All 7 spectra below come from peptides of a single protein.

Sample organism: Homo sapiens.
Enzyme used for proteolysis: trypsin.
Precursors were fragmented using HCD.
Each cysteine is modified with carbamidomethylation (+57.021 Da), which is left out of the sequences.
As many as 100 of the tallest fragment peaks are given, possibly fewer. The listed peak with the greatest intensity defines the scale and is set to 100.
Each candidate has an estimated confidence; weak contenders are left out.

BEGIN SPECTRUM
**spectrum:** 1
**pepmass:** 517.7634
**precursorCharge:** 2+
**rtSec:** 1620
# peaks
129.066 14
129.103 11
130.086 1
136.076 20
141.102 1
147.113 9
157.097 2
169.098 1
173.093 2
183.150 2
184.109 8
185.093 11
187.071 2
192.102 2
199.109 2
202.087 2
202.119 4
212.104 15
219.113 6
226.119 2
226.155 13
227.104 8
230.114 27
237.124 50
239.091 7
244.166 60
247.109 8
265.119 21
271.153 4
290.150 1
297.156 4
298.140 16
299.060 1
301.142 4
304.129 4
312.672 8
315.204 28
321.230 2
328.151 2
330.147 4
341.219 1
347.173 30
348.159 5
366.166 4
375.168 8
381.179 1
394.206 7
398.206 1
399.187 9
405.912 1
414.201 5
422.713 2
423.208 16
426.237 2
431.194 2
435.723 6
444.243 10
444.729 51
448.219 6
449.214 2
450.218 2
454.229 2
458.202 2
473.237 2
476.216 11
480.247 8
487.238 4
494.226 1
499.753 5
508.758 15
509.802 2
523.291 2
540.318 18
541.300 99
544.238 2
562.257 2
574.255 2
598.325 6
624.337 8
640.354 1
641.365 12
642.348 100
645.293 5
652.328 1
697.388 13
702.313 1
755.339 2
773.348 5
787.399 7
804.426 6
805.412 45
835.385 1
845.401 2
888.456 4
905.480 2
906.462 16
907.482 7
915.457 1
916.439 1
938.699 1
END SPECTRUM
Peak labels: 129.066: b2, 129.103: y1-H2O, 130.086: y1-NH3, 136.076: imm Y, 141.102: internal AP-CO, 147.113: y1, 169.098: internal AP, 173.093: internal AT, 199.109: internal TP, 202.119: a3, 212.104: b3-H2O, 226.155: y2-H2O, 227.104: internal PQ(+0.98), 230.114: b3, 237.124: internal TY-CO, 244.166: y2, 247.109: internal TY-H2O, 265.119: internal TY, 271.153: y5++, 298.140: internal PQ(+0.98)A, 312.672: y6-H2O++, 315.204: y3, 328.151: internal TPQ(+0.98), 348.159: internal TYT-H2O, 366.166: internal TYT, 375.168: b4-H2O, 394.206: y7-H2O++, 399.187: internal TPQ(+0.98)A, 426.237: y4-H2O, 444.243: y4, 444.729: y8-H2O++, 476.216: b5-H2O, 480.247: y9-H2O++, 494.226: b5, 508.758: prec-H2O++, 541.300: y5, 624.337: y6-H2O, 642.348: y6, 702.313: b7-H2O, 773.348: b8-H2O, 787.399: y7-H2O, 805.412: y7, 888.456: y8-H2O, 906.462: y8
Best match: GATYTPQ(+0.98)APK [firm]

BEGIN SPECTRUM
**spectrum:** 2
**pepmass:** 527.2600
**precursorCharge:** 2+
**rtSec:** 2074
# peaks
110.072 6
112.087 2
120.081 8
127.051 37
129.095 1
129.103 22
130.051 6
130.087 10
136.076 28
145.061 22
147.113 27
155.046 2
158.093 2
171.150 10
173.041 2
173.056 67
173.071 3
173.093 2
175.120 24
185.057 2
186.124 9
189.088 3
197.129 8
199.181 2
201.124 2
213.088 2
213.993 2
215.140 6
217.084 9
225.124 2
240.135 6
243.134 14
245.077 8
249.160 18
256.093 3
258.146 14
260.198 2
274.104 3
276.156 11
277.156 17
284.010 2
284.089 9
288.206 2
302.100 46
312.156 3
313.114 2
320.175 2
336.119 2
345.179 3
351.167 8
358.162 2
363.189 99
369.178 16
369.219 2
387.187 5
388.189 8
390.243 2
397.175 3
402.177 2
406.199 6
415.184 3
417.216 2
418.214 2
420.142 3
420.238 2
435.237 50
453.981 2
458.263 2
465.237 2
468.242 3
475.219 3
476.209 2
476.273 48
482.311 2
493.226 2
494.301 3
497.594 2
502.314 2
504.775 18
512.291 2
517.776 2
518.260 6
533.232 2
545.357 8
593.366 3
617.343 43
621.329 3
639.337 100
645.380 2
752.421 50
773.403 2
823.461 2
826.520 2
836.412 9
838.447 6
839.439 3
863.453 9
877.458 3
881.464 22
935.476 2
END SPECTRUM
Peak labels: 129.103: y1-H2O, 130.087: y1-NH3, 136.076: imm Y, 145.061: a2, 147.113: y1, 155.046: b2-H2O, 173.056: b2, 189.088: internal SE-CO, 201.124: internal IS, 215.140: internal Q(+0.98)L-CO, 217.084: internal SE, 243.134: internal Q(+0.98)L, 245.077: internal DQ(+0.98), 249.160: internal LY-CO, 258.146: y2-H2O, 274.104: a3, 276.156: y2, 277.156: internal LY, 284.089: b3-H2O, 302.100: b3, 320.175: y5++, 345.179: y3-H2O, 358.162: internal DQ(+0.98)L, 363.189: y3, 387.187: a4, 390.243: internal LYI, 397.175: b4-H2O, 406.199: internal Q(+0.98)LY, 415.184: b4, 458.263: y4-H2O, 476.273: y4, 518.260: prec-H2O++, 621.329: y5-H2O, 639.337: y5, 752.421: y6, 863.453: y7-H2O, 881.464: y7
Best match: GDQ(+0.98)LYISEK [firm]
Likely also present: VVFRDPYR (2+), giving 175.120: y1, 435.237: y3, 502.314: b4, 617.343: b5, 877.458: b7

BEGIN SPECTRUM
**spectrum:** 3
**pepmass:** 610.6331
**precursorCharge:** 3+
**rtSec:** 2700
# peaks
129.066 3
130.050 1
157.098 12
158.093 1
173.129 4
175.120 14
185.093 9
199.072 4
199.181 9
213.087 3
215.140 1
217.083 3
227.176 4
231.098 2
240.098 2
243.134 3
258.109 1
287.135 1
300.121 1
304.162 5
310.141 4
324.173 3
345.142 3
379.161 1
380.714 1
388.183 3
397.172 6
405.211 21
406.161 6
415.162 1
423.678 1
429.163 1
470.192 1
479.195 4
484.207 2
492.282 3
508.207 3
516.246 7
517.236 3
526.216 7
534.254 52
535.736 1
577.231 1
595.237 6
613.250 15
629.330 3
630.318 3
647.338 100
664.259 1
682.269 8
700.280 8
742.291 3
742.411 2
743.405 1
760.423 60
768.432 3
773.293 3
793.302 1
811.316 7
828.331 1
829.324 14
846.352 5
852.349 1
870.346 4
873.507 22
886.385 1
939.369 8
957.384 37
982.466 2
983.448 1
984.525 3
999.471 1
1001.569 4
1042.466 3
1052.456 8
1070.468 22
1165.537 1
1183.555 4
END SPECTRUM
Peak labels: 157.098: a2, 158.093: y1-NH3, 175.120: y1, 185.093: b2, 199.072: internal SE-H2O, 199.181: internal LL-CO, 213.087: internal PD, 215.140: internal LE-CO, 217.083: internal SE, 227.176: internal LL, 231.098: internal ET, 240.098: internal EQ-H2O, 243.134: internal LE, 258.109: internal EQ, 287.135: y2-NH3, 300.121: internal PDS, 304.162: y2, 310.141: internal PPD, 324.173: y5++, 345.142: internal SEQ, 379.161: b4-H2O, 380.714: y6++, 388.183: y3-NH3, 397.172: b4, 405.211: y3, 429.163: internal PDSE, 484.207: b5, 492.282: y8-H2O++, 516.246: y4-H2O, 526.216: internal PPDSE, 534.254: y4, 595.237: b6-H2O, 613.250: b6, 629.330: y5-H2O, 647.338: y5, 682.269: b7-H2O, 700.280: b7, 742.411: y6-H2O, 760.423: y6, 811.316: b8-H2O, 829.324: b8, 873.507: y7, 939.369: b9-H2O, 957.384: b9, 1001.569: y8, 1042.466: a10, 1052.456: b10-H2O, 1070.468: b10, 1165.537: b11-H2O, 1183.555: b11
Best match: SPPDSESEQLLLETER [firm]

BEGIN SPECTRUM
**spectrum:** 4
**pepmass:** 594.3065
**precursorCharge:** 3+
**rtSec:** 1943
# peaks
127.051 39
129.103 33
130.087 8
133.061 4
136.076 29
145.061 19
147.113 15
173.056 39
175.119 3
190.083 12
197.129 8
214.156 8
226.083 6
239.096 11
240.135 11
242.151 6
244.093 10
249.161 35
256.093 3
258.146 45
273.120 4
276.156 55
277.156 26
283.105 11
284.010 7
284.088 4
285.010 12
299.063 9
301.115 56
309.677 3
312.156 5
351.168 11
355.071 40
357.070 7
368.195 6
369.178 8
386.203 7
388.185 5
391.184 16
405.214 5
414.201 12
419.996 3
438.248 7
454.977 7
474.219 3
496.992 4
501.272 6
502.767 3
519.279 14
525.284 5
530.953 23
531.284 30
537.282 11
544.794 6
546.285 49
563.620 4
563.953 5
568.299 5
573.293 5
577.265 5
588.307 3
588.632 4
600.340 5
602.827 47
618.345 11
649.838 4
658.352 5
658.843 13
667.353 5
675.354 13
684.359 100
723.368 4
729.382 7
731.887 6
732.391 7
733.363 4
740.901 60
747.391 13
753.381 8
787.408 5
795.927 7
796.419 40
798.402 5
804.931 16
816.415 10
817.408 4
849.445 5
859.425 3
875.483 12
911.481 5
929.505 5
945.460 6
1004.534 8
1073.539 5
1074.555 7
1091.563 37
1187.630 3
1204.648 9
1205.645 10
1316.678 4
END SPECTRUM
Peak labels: 129.103: y1-H2O, 130.087: y1-NH3, 136.076: imm Y, 145.061: a2, 147.113: y1, 173.056: b2, 214.156: internal QL-CO, 242.151: internal QL, 244.093: internal DQ, 249.161: internal LY-CO, 258.146: y2-H2O, 273.120: a3, 276.156: y2, 277.156: internal LY, 283.105: b3-H2O, 284.088: b3-NH3, 301.115: b3, 309.677: y5++, 386.203: a4, 391.184: y3, 405.214: internal QLY, 414.201: b4, 438.248: y7++, 474.219: internal SEKE, 501.272: y4-H2O, 502.767: y8++, 519.279: y4, 537.282: y9-H2O++, 546.285: y9++, 577.265: b5, 588.307: prec-H2O+++, 588.632: prec-NH3+++, 600.340: y5-H2O, 602.827: y10++, 618.345: y5, 675.354: y11-H2O++, 684.359: y11++, 729.382: y6-H2O, 732.391: y12-NH3++, 740.901: y12++, 747.391: y6, 753.381: b13++, 795.927: y13-H2O++, 796.419: y13-NH3++, 804.931: y13++, 875.483: y7, 1004.534: y8, 1091.563: y9, 1187.630: y10-NH3, 1204.648: y10, 1205.645: y10 iso1
Best match: GDQLYISEKEVKDEK [firm]

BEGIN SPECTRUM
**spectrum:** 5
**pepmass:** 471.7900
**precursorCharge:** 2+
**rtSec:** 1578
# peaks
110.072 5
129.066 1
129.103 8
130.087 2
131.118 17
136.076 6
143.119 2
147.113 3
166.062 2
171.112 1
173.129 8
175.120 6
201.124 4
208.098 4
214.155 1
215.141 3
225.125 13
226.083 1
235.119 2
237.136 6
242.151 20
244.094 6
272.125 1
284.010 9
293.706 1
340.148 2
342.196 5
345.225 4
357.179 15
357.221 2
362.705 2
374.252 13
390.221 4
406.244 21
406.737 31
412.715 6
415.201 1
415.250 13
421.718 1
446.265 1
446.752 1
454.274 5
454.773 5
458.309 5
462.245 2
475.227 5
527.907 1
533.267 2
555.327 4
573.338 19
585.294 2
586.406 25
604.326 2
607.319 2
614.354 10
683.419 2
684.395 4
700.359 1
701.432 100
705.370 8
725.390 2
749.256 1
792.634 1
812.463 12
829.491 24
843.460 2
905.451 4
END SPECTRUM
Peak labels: 129.103: y1-H2O, 130.087: y1-NH3, 143.119: internal VA-CO, 147.113: y1, 171.112: internal VA, 214.155: a2, 225.125: b2-NH3, 242.151: b2, 244.094: internal QD, 293.706: y5++, 340.148: b3-NH3, 357.179: b3, 374.252: y3, 390.221: b7-NH3++, 406.244: y7-H2O++, 406.737: y7-NH3++, 415.250: y7++, 586.406: y5, 683.419: y6-H2O, 701.432: y6, 812.463: y7-NH3, 829.491: y7
Best match: IQDLVARK [good]

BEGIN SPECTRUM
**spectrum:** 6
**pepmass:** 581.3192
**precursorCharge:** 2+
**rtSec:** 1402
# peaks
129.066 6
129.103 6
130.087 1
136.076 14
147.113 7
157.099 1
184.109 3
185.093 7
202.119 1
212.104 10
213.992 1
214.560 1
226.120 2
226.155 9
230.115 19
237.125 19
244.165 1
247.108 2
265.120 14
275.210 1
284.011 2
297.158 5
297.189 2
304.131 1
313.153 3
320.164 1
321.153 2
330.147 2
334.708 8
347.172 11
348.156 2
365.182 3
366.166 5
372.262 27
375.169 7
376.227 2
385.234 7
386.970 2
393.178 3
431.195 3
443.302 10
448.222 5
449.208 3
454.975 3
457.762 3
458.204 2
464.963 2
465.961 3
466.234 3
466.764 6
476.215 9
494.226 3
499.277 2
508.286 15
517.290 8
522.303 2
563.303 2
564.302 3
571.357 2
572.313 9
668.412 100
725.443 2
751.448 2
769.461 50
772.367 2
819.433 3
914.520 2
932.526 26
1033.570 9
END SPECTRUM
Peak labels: 129.066: b2, 129.103: y1-H2O, 130.087: y1-NH3, 136.076: imm Y, 147.113: y1, 202.119: a3, 212.104: b3-H2O, 226.120: internal PQ, 226.155: internal PK, 230.115: b3, 237.125: internal TY-CO, 247.108: internal TY-H2O, 265.120: internal TY, 275.210: y2, 297.158: internal PQA, 334.708: y6++, 348.156: internal TYT-H2O, 365.182: a4, 366.166: internal TYT, 372.262: y3, 375.169: b4-H2O, 376.227: y7-H2O++, 385.234: y7++, 393.178: b4, 443.302: y4, 457.762: y8-H2O++, 466.234: a5, 466.764: y8++, 476.215: b5-H2O, 494.226: b5, 508.286: y9-H2O++, 517.290: y9++, 522.303: internal PQAPK, 571.357: y5, 572.313: prec-H2O++, 668.412: y6, 751.448: y7-H2O, 769.461: y7, 772.367: b8-H2O, 914.520: y8-H2O, 932.526: y8, 1033.570: y9
Best match: GATYTPQAPKK [firm]

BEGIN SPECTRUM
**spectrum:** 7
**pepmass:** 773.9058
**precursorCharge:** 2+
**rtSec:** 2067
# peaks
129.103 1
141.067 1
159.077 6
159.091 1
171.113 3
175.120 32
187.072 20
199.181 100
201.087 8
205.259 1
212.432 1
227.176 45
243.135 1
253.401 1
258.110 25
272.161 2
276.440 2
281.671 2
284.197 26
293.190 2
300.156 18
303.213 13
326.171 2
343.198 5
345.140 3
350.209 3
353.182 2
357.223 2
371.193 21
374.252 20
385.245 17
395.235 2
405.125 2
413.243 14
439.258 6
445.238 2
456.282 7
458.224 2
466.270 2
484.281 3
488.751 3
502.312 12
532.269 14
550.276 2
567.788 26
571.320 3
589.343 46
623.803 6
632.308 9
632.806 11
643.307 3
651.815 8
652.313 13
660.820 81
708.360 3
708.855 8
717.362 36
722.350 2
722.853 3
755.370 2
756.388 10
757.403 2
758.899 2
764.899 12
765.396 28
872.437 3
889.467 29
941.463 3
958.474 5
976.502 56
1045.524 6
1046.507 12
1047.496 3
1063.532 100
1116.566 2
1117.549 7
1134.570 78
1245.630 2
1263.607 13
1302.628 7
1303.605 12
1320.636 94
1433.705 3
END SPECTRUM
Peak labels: 141.067: internal AS-H2O, 159.077: internal AS, 159.091: imm W, 171.113: internal LG, 175.120: y1, 187.072: internal GE, 199.181: a2, 201.087: internal EA, 227.176: b2, 258.110: internal GEA, 284.197: b3, 300.156: internal LGE, 303.213: y2, 345.140: internal GEAS, 357.223: y3-NH3, 371.193: internal LGEA, 374.252: y3, 385.245: a4, 395.235: b4-H2O, 413.243: b4, 445.238: y7++, 456.282: a5, 466.270: b5-H2O, 484.281: b5, 488.751: y8++, 502.312: y4, 532.269: y9++, 567.788: y10++, 589.343: y5, 623.803: y11-NH3++, 632.308: y11++, 632.806: y11++ iso1, 651.815: y12-H2O++, 652.313: y12-NH3++, 660.820: y12++, 708.360: y13-H2O++, 708.855: y13-NH3++, 717.362: y13++, 764.899: prec-H2O++, 765.396: prec-NH3++, 872.437: y7-NH3, 889.467: y7, 958.474: b9, 976.502: y8, 1045.524: y9-H2O, 1046.507: y9-NH3, 1063.532: y9, 1116.566: y10-H2O, 1117.549: y10-NH3, 1134.570: y10, 1263.607: y11, 1302.628: y12-H2O, 1303.605: y12-NH3, 1320.636: y12, 1433.705: y13
Best match: LLGEASSNWSQAKR [firm]

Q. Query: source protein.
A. Pleckstrin homology domain-containing family O member 1 (PLEKHO1, Q53GL0).

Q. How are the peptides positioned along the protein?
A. GDQLYISEK (50-58), GDQLYISEKEVKDEK (50-64), GATYTPQAPK (250-259), GATYTPQAPKK (250-260), IQDLVARK (308-315), SPPDSESEQLLLETER (342-357), LLGEASSNWSQAKR (358-371).

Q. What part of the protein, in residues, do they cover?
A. The coverage comes to 64 of 409 residues, or 16%.